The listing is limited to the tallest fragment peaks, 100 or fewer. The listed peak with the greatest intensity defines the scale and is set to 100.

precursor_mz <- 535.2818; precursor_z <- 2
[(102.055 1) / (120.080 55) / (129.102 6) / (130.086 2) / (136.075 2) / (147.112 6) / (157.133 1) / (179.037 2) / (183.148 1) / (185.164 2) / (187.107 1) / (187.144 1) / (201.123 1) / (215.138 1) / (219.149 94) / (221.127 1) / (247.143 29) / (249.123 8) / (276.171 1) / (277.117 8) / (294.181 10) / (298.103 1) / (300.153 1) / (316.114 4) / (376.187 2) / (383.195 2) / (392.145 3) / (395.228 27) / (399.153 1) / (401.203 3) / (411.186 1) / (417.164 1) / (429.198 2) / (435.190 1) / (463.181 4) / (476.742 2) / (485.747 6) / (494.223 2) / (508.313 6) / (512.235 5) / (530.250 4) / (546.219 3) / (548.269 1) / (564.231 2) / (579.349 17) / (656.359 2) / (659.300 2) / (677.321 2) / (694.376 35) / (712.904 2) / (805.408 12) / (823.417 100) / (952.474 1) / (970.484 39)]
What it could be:
  VFEDAITFK [secure]
Chemical formula: C51H76N10O15; Precursor error: -0.1 ppm; From protein: PucR family transcriptional regulator (CLOSTASPAR_02610, C0D029); Species: [Clostridium] asparagiforme; Precursor neutral mass: 1068.549 Da; Stretches of unproven order: none
Matched peaks:
mz,ion
102.055,immonium E
120.080,immonium F
129.102,y1-H2O+
130.086,y1-NH3+
147.112,y1+
187.144,internal IT-CO
215.138,internal IT
219.149,a2+
221.127,internal TF-CO
247.143,b2+
249.123,internal TF
276.171,y2-H2O+
277.117,internal FE
294.181,y2+
298.103,internal EDA-H2O
300.153,internal DAI
316.114,internal EDA
376.187,b3+
392.145,internal FED
395.228,y3+
401.203,internal DAIT
429.198,internal EDAI
463.181,internal FEDA
476.742,y8-H2O++
485.747,y8++
508.313,y4+
579.349,y5+
694.376,y6+
805.408,y7-H2O+
823.417,y7+
952.474,y8-H2O+
970.484,y8+

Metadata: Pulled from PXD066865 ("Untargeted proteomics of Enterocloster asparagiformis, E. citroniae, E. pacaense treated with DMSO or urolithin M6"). Experimental condition: material: cell lysate; treatment: vehicle (DMSO); time: 4 h. Proteins were digested with trypsin. MS/MS acquired on Orbitrap Fusion.